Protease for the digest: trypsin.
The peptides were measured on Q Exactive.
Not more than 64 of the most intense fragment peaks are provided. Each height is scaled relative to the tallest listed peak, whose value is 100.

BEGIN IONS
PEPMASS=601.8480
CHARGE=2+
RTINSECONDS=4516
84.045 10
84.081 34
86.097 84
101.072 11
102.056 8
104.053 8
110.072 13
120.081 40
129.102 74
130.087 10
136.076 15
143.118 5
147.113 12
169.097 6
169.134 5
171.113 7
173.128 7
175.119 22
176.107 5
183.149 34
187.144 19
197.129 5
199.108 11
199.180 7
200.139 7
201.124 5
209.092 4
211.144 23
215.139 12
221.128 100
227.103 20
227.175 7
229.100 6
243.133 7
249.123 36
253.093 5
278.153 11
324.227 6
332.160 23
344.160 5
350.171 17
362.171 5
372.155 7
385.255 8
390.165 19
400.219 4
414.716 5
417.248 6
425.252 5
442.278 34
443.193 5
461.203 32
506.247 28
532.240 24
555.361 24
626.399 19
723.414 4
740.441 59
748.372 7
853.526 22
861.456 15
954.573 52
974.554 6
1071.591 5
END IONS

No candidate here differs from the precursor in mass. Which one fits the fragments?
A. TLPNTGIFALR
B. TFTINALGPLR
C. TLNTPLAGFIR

Option B: TFTINALGPLR.

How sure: high
Peak labels: 86.097 = Imm-L/I; 120.081 = Imm-F; 143.118 = LG-CO internal; 171.113 = LG internal; 175.119 = y1; 183.149 = PL-CO internal; 187.144 = TI-CO internal; 197.129 = TI-H2O internal; 211.144 = PL internal; 215.139 = TI internal; 221.128 = a2; 249.123 = b2; 332.160 = b3-H2O; 350.171 = b3; 385.255 = y3; 400.219 = TINA internal; 425.252 = y4-NH3; 442.278 = y4; 555.361 = y5; 626.399 = y6; 723.414 = y7-NH3; 740.441 = y7; 853.526 = y8; 954.573 = y9